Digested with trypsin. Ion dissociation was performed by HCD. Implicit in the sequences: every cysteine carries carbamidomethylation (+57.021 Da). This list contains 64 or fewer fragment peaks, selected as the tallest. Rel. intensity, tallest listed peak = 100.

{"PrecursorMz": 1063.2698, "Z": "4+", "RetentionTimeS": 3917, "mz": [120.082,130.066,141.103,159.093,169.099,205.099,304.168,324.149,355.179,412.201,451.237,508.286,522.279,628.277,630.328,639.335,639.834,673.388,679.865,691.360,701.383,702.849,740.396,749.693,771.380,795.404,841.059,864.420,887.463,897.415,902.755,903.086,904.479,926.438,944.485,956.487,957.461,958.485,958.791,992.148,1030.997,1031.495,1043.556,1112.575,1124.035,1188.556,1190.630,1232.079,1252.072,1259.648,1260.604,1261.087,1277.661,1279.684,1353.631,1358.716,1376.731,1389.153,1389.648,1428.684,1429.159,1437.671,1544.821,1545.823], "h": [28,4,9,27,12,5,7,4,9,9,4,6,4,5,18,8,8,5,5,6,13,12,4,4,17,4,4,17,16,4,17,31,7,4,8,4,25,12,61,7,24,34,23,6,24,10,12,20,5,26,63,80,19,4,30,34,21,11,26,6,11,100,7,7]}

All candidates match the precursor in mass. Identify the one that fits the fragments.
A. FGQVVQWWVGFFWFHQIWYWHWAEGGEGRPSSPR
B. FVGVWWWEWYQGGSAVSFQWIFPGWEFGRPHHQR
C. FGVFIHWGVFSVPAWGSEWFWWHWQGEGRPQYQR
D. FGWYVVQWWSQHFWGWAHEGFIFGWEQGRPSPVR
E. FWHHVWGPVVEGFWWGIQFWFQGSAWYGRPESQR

C. Matched ions (b and y): 2 for A, 4 for B, 30 for C, 1 for D and 2 for E.

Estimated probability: 99%
Peak labels: 691.360 (y5) | 904.479 (y7) | 702.849 (y11++) | 771.380 (y12++) | 864.420 (y13++) | 957.461 (y14++) | 1030.997 (y15++) | 1124.035 (y16++) | 749.693 (y16+++) | 1188.556 (y17++) | 1232.079 (y18++) | 1353.631 (y20++) | 902.755 (y20+++) | 1389.153 (y21++) | 926.438 (y21+++) | 1437.671 (y22++) | 958.791 (y22+++) | 205.099 (b2) | 304.168 (b3) | 451.237 (b4) | 701.383 (b6) | 887.463 (b7) | 944.485 (b8) | 1043.556 (b9) | 522.279 (b9++) | 1190.630 (b10) | 1277.661 (b11) | 639.335 (b11++) | 1376.731 (b12) | 1544.821 (b14) | 1252.072 (y19-NH3++) | 1429.159 (y22-NH3++) | 1259.648 (b11-H2O) | 630.328 (b11-H2O++) | 1358.716 (b12-H2O) | 679.865 (b12-H2O++) | 673.388 (a6) | 141.103 (internal PA-CO) | 169.099 (internal PA) | 324.149 (internal HW) | 355.179 (internal PAW) | 412.201 (internal PAWG) | 628.277 (internal PAWGSE) | 120.082 (immonium F) | 159.093 (immonium W) | 639.834 (b11++ 13C) | 903.086 (y20+++ 13C) | 1031.495 (y15++ 13C) | 1389.648 (y21++ 13C) | 1545.823 (b14 13C)